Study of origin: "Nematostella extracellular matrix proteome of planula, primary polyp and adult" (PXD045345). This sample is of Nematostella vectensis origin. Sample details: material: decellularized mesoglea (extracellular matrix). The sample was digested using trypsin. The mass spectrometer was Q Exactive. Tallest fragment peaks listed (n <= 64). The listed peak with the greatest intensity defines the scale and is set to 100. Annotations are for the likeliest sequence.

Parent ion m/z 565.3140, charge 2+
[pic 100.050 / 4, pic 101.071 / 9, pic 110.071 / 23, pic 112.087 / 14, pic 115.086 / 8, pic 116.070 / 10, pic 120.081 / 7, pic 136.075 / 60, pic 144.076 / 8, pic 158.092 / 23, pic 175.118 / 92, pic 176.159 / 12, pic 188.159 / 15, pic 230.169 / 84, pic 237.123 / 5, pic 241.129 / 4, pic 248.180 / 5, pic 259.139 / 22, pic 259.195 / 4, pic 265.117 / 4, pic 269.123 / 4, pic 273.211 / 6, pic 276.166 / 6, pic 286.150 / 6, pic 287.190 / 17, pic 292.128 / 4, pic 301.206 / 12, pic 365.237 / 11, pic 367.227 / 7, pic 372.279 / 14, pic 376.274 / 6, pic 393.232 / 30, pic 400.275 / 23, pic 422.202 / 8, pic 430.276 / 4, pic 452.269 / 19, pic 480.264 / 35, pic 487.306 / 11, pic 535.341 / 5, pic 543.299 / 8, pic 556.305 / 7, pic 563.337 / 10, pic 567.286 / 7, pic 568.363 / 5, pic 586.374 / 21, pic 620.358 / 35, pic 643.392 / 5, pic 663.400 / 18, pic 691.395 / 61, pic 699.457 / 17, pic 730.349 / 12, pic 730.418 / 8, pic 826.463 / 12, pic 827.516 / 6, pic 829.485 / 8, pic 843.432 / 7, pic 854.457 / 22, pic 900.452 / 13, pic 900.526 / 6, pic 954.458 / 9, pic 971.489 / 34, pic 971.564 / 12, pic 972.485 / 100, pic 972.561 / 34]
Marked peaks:
- 112.09: Imm-R-NH3
- 136.08: Imm-Y
- 158.09: y1-NH3
- 175.12: y1
- 230.17: intact tag
- 259.14: y2-NH3
- 259.20: a1
- 276.17: y2
- 287.19: b1
- 292.13: int YGA
- 372.28: a2
- 400.28: b2
- 422.20: y3-NH3
- 535.34: a3
- 556.31: p-H2O^2
- 563.34: b3
- 567.29: y5
- 620.36: b4
- 663.40: a5
- 691.40: b5
- 730.35: y6
- 826.46: a6
- 843.43: y7
- 854.46: b6
Assignment: [+229.1629]-GLYGAYTR
Reliability: very strong, 99%
Mods: a TMT 6/10/11-plex tag on the N-terminus
Molecular formula: C49[13C]4H81N12[15N]O14
Calculated mass: 1128.6130 Da
Precursor mass error: +0.4 ppm
Share of listed intensity explained: 51%
Protein: Peptidase S1 domain-containing protein (NEMVEDRAFT_v1g112683, A7SBW3)
Protein positions: 210-217
Organism: Nematostella vectensis
Order not fixed by the main ion series: none